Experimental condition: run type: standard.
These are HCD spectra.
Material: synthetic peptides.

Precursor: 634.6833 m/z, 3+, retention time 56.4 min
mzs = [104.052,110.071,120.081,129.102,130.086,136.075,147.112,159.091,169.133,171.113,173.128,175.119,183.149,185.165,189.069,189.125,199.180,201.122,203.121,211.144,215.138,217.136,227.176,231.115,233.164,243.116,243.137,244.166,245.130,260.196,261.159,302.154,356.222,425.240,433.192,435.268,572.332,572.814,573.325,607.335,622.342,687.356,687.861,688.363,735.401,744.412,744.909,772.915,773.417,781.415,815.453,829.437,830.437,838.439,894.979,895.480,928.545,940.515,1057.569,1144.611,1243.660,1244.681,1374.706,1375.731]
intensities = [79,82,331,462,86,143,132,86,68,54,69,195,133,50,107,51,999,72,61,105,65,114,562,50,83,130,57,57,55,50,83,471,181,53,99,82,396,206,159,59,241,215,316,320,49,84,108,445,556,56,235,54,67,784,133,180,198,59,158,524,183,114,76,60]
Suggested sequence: LLMGLMVSELKDHFLR
Certainty: 0.99
Theoretical neutral mass: 1901.0267 Da | Intensity explained: 77% | Neutral mass: 1901.028 Da | Order taken from the database: F14-L15
Annotation:
ion	m/z
y1	175.12
y3	435.27
y4	572.33
y5	687.36
y6	815.45
y7	928.55
y8	1057.57
y9	1144.61
y9++	572.81
y10	1243.66
y10++	622.34
y11	1374.71
y11++	687.86
y12++	744.41
y13++	772.92
y14++	838.44
y15++	894.98
b2	227.18
y12-H2O++	735.40
y14-H2O++	829.44
a2	199.18
int. GL	171.11
int. MG	189.07
int. MV-CO	203.12
int. LM-CO	217.14
int. MV	231.12
int. FL-CO	233.16
int. LM	245.13
int. FL	261.16
int. LMG	302.15
int. MGLM	433.19
Imm-M	104.05
Imm-H	110.07
Imm-F	120.08
y11++ iso1	688.36
y12++ iso1	744.91
y13++ iso1	773.42
y15++ iso1	895.48